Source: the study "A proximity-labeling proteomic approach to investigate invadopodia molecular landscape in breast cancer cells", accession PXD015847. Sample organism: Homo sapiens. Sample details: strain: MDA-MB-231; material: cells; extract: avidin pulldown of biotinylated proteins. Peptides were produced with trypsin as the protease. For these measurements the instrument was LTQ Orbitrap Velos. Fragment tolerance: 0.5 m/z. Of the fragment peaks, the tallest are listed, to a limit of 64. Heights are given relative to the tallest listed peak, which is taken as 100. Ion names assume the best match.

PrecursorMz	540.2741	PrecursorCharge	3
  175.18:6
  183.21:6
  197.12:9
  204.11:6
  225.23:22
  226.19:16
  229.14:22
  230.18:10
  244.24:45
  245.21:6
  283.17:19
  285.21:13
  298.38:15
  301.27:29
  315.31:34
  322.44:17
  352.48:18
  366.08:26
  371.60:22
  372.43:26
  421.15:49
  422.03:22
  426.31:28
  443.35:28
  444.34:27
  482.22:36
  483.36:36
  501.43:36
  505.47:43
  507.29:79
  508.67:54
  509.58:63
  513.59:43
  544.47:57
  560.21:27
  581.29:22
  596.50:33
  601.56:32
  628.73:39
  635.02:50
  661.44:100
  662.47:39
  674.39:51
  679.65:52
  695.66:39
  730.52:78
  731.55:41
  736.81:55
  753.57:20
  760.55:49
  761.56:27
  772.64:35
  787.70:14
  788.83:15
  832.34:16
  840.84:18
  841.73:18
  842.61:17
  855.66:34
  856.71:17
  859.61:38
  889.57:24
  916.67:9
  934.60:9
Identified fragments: 244.24 (y2+), 315.31 (y3+), 443.35 (y4+), 544.47 (y5+), 730.52 (y6+), 366.08 (y6++), 859.61 (y7+), 301.27 (b2+), 661.44 (b6+), 760.55 (b7+), 889.57 (b8+), 736.81 (b13++), 426.31 (y4-NH3+), 283.17 (b2-H2O+), 662.47 (b6+ 13C), 731.55 (y6+ 13C), 761.56 (b7+ 13C)
Peptide call: (cam)-KDSSSVVEWTQAPK, probability 55%; else KD(cam)SSSVVEWTQAPK, probability 10%; else K(cam)DSSSVVEWTQAPK, probability 10%; else another sequence or form, probability 25%
Neutral mass: 1617.800 Da